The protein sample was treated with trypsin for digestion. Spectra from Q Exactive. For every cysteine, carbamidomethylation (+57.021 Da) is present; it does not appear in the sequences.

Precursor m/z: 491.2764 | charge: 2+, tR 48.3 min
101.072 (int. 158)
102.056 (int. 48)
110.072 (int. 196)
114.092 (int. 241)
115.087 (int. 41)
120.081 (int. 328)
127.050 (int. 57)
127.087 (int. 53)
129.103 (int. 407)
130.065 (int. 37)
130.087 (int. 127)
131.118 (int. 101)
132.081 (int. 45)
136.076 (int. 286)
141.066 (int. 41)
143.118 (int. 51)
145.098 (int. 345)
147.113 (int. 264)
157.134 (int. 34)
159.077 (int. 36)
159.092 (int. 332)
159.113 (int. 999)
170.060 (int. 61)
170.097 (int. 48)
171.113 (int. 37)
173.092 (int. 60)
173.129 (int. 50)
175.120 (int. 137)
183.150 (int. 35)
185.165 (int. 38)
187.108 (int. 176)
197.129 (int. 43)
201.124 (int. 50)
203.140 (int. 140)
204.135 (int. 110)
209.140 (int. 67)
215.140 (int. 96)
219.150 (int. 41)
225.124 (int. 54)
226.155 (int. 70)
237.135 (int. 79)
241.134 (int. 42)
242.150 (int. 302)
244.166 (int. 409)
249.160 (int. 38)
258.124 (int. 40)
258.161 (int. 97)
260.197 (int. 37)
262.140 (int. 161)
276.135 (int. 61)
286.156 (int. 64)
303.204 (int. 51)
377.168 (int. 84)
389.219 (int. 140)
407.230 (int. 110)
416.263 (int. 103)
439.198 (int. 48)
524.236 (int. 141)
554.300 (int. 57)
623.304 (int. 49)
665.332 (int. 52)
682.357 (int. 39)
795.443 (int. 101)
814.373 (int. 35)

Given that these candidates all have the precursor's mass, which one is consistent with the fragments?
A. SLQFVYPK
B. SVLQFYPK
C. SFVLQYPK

Which one? B, SVLQFYPK. Number of matched b and y ions: 4 for A, 7 for B and 3 for C.

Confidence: 99%
Peak assignments: 101.072: Imm-Q, 120.081: Imm-F, 129.103: y1-H2O, 130.087: y1-NH3, 136.076: Imm-Y, 147.113: y1, 159.113: a2, 187.108: b2, 226.155: y2-H2O, 244.166: y2, 389.219: y3-H2O, 407.230: y3, 439.198: int(QFY), 554.300: y4, 665.332: y5-NH3, 682.357: y5, 795.443: y6